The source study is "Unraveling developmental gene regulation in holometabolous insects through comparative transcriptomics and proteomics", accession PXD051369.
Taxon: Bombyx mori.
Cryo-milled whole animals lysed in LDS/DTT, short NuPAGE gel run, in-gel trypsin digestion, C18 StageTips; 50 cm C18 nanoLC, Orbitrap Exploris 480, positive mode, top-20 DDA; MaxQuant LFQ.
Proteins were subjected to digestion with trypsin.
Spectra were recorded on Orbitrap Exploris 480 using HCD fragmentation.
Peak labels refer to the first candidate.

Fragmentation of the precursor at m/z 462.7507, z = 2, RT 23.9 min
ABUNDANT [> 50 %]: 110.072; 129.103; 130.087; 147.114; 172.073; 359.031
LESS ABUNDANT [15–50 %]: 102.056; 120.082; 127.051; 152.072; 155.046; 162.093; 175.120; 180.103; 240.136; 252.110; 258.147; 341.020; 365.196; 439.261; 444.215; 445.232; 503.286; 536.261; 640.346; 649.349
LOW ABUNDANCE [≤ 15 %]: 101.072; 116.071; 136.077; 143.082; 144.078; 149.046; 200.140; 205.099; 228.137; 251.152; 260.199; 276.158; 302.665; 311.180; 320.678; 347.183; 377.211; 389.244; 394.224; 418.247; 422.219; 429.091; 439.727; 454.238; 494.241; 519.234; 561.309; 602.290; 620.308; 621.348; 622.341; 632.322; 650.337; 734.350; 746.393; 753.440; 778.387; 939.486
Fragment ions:
  147.114 y1
  276.158 y2
  389.244 y3
  503.286 y4
  640.346 y5
  320.678 y5 2+
  753.440 y6
  172.073 b2
  422.219 b4
  536.261 b5
  649.349 b6
  778.387 b7
  129.103 y1-H2O
  130.087 y1-NH3
  258.147 y2-H2O
  622.341 y5-H2O
  155.046 b2-NH3
  519.234 b5-NH3
  632.322 b6-NH3
  144.078 a2
  394.224 a4
  621.348 a6
  454.238 p-NH3 2+
  200.140 int. NL-CO
  228.137 int. NL
  251.152 int. LH
  252.110 int. HN
  365.196 int. NLH
  494.241 int. HNLE
  102.056 imm E
  110.072 imm H
ID: GNLHNLEK
Confidence in the match: 99%
Mods: none | Chemical formula: C39H65N13O13 | Monoisotopic mass: 923.4825 Da | Mass error: +4.7 ppm | Intensity explained: 63% | Bond coverage: 6 of 7 | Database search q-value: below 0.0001 | From protein: V-type proton ATPase subunit C (692828, Q2F673) | Position in protein: 147-154 | Species: Bombyx mori | Measured neutral mass: 923.487 Da | Order not shown by the fragments: G1-N2